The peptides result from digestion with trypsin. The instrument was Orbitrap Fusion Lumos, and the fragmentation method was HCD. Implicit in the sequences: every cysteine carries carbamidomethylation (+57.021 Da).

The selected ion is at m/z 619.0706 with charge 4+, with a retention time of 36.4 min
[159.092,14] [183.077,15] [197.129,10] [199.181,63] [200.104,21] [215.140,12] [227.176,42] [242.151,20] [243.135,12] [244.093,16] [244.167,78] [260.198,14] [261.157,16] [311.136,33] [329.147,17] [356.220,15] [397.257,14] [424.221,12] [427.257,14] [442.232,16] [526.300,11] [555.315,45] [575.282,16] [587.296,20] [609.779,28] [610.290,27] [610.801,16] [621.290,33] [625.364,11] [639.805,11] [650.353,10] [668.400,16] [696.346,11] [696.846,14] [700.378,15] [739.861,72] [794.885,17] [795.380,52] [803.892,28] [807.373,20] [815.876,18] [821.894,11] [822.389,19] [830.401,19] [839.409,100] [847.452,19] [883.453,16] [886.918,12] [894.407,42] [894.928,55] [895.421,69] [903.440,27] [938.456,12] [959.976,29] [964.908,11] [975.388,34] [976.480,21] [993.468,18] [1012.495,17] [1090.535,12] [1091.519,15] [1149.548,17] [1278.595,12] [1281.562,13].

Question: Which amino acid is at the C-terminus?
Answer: Lysine, K.

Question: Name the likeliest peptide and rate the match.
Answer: LLEAQLQAQSLEHEEEVEHLK
Reliability: very strong

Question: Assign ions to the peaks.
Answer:
260.20,y2
397.26,y3
526.30,y4
625.36,y5
883.45,y7
442.23,y7++
1012.50,y8
1149.55,y9
575.28,y9++
1278.60,y10
639.81,y10++
696.35,y11++
739.86,y12++
803.89,y13++
839.41,y14++
903.44,y15++
959.98,y16++
227.18,b2
356.22,b3
427.26,b4
555.32,b5
668.40,b6
794.89,y13-H2O++
795.38,y13-NH3++
830.40,y14-H2O++
894.93,y15-NH3++
199.18,a2
200.10,internal AQ
215.14,internal LE-CO
242.15,internal QL
243.14,internal LE
311.14,internal EAQ-H2O
329.15,internal EAQ
696.85,y11++ isotope